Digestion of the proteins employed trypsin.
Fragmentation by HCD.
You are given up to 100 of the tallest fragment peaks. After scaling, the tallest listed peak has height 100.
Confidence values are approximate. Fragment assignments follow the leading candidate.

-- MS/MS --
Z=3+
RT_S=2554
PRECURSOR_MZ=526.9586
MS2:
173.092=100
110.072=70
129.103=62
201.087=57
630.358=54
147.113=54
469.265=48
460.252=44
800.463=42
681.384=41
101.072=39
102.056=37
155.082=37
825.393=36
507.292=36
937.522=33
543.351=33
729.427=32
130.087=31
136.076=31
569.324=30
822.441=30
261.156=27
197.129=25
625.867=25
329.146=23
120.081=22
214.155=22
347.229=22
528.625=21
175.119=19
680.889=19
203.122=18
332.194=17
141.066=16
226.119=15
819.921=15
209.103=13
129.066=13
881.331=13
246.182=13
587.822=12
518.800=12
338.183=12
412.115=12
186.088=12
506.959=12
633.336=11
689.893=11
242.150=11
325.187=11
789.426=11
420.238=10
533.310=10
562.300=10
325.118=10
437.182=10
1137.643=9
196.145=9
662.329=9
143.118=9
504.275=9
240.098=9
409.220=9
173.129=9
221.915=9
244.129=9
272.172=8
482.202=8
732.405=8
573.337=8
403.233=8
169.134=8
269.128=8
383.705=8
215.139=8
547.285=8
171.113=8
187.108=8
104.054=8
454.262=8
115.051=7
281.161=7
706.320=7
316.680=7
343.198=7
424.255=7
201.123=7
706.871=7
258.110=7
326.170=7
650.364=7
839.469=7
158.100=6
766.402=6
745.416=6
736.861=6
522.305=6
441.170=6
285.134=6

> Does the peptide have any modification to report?
No modification to report.

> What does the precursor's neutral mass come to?
1577.854 Da, from (m/z − 1.00728) × 3.

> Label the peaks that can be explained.
101.072 -> Imm-Q | 102.056 -> Imm-E | 110.072 -> Imm-H | 129.066 -> GA internal | 129.103 -> y1-H2O | 130.087 -> y1-NH3 | 143.118 -> AV-CO internal | 147.113 -> y1 | 171.113 -> AV internal | 173.092 -> a2 | 173.129 -> TV-CO internal | 186.088 -> AN internal | 197.129 -> IT-H2O internal | 201.087 -> b2 | 201.123 -> TV internal | 209.103 -> HA internal | 214.155 -> QI-CO internal | 215.139 -> IT internal | 240.098 -> EQ-H2O internal | 242.150 -> QI internal | 244.129 -> y2-NH3 | 258.110 -> EQ internal | 261.156 -> y2 | 325.187 -> QIT-H2O internal | 329.146 -> b3 | 332.194 -> y3 | 338.183 -> TVH internal | 343.198 -> QIT internal | 403.233 -> y4 | 409.220 -> TVHA internal | 460.252 -> y5 | 469.265 -> y10²⁺ | 518.800 -> y11²⁺ | 569.324 -> y12²⁺ | 573.337 -> y6 | 625.867 -> y13²⁺ | 630.358 -> y7 | 680.889 -> y14-H2O²⁺ | 681.384 -> y14-NH3²⁺ | 689.893 -> y14²⁺ | 729.427 -> y8 | 745.416 -> y15-H2O²⁺ | 800.463 -> y9 | 937.522 -> y10 | 1137.643 -> y12

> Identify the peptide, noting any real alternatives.
AEQITVHAVGIGAANK
Assignment confidence: 99%

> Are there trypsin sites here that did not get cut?
Count: 0.

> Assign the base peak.
The ion observed at m/z 173.092 is a2. It represents the first 2 residues (AE), charge 1+, minus CO.